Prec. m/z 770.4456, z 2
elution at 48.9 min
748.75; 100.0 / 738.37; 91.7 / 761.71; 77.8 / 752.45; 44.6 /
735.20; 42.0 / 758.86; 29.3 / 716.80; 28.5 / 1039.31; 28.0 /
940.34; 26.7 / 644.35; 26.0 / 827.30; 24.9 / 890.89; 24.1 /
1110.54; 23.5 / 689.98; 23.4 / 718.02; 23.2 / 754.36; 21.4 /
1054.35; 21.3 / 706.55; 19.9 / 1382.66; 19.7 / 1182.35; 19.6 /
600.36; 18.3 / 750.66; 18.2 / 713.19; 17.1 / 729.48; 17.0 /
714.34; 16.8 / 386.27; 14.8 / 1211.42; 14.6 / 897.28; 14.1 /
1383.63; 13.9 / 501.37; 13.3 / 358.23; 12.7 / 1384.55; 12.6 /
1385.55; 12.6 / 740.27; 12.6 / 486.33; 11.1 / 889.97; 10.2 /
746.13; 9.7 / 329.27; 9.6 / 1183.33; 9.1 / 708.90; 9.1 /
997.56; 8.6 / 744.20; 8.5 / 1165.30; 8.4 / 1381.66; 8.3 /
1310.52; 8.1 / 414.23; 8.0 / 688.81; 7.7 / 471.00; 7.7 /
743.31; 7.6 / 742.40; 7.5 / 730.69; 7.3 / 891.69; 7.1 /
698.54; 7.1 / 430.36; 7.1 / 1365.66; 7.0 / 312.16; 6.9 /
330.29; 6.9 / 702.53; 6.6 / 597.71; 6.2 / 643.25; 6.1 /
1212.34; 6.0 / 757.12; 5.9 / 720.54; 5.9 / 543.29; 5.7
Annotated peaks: y7 = 713.19, y10 = 997.56, y11 = 1054.35, y12 = 1182.35, b1 = 358.23, b2 = 486.33, b3 = 543.29, b6 = 827.30, b8 = 1039.31, b9 = 1110.54, b10 = 1211.42, b12 = 1365.66, y3-NH3 = 312.16, y6 or b4 = 600.36, y9 or b7 = 940.34, p-H2O^2 = 761.71, y12+i = 1183.33, b10+i = 1212.34
Putative IDs:
- (+229.16)-QQGGNIIVATPGR: firm
Explained intensity: 29%
Protein match: ATP-dependent RNA helicase DDX55 (DDX55, Q8NHQ9)
Position in protein: 132-144
Taxon: Homo sapiens
Neutral mass: 1538.877 Da

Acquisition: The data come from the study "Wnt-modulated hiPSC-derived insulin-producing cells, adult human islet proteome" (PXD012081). Sample source (organism): Homo sapiens. Recorded for this sample: run type: fraction series; material: hiPSC-derived pancreatic endocrine cells and adult pancreatic islets (mixed in TMT pool); extract: basic pH reversed-phase peptide fraction. Proteins were digested with trypsin. MS2 spectra: CID, acquired on Orbitrap Fusion. Fragment m/z values are accurate only to about 0.5.